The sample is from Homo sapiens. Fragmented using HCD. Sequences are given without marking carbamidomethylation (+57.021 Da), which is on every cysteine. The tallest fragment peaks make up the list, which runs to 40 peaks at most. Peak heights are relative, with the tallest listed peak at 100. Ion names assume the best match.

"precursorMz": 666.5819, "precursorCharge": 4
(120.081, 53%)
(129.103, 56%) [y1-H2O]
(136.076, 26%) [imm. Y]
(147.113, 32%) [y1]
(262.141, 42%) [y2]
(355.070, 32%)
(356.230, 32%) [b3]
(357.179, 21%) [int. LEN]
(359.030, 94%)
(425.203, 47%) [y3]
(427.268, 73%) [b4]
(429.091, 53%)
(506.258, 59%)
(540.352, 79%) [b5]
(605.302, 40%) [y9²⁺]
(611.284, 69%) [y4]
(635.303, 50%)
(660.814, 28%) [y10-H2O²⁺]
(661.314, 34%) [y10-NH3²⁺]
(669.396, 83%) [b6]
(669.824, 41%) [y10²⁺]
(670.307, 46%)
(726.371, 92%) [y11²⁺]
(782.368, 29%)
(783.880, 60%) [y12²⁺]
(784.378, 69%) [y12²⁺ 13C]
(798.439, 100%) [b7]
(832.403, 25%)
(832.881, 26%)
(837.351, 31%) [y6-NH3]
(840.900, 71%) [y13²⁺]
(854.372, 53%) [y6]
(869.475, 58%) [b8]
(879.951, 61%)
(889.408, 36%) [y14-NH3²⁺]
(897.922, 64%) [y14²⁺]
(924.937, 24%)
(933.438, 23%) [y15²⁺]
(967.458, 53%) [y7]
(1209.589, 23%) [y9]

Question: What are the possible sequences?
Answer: KVQALEEANNDLENKIQDWYDK (confidence 99%)

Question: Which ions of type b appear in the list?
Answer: b3, b4, b5, b6, b7 and b8.

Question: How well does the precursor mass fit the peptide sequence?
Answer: The calculated m/z is 666.5791, so the error is +4.1 ppm.